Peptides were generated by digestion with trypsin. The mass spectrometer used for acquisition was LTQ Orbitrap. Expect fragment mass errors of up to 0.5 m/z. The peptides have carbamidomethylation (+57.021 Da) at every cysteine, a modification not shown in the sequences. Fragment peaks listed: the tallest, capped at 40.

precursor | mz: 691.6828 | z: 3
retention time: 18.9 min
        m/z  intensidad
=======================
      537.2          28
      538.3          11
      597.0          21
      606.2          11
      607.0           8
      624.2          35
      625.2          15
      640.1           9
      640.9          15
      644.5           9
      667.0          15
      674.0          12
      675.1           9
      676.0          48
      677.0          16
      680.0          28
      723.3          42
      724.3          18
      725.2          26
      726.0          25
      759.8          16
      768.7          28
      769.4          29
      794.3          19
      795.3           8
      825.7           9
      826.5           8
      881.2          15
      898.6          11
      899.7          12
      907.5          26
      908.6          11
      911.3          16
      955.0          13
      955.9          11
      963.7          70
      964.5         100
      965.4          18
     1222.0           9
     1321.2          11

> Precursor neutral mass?
First m/z − 1.00728, then × 3: 2072.027 Da.

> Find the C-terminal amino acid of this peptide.
K (lysine).

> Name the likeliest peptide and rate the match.
KMPSSLQAADYSAVSNYIK
Estimated confidence: 99%
Other possibilities: none close

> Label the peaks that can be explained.
b18^2 at 963.7, b13^2 at 676.0, y6 at 723.3, y5 at 624.2, y4 at 537.2, b15^2 at 768.7, b14^2 at 725.2, y17^2 or b17^2 at 907.5, b11^2 at 597.0, y7 at 794.3, y6+i at 724.3, b15-18^2 at 759.8, y8 at 881.2, y5+i at 625.2, b18-18^2 at 955.0, y4+i at 538.3, y5-18 at 606.2, b16^2 at 825.7, b12^2 at 640.1, y7+i at 795.3

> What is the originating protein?
ABC transporter permease (C0Q88_01180, A0A2N4TUG7, Ralstonia pickettii), residues 300 to 318 (other genes whose proteins hold it: 2).

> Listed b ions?
b11, b12, b13, b14, b15, b16 and b18.

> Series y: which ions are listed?
y4, y5, y6, y7 and y8.